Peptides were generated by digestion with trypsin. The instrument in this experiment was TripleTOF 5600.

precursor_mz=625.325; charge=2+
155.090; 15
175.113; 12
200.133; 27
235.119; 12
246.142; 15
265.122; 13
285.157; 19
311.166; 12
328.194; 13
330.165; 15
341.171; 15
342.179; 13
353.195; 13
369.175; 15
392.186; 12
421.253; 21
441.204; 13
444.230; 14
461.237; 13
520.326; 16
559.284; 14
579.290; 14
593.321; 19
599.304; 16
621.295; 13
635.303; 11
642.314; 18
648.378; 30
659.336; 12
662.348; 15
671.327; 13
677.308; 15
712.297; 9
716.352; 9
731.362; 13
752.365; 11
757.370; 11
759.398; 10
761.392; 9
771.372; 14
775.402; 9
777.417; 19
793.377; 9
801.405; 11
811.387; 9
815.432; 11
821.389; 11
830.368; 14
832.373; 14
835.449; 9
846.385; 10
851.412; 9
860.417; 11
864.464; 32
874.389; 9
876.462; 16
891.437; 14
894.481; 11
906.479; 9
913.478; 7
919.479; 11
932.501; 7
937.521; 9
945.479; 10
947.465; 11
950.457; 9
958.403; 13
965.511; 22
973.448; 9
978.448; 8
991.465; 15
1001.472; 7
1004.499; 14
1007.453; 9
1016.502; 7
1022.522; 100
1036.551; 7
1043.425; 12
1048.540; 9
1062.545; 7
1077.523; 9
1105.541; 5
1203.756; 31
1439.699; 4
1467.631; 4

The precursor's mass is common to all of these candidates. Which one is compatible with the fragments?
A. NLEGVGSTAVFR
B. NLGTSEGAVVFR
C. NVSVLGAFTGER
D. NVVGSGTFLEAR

B, which is NLGTSEGAVVFR. The b and y ion matches total 2 for A, 8 for B, 2 for C and 2 for D.

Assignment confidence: 0.90
What each peak is: 285.157 (b3); 369.175 (b4-NH3); 421.253 (y3); 520.326 (y4); 648.378 (y6); 777.417 (y7); 811.387 (b9-H2O); 864.464 (y8); 965.511 (y9); 1004.499 (y10-H2O); 1022.522 (y10)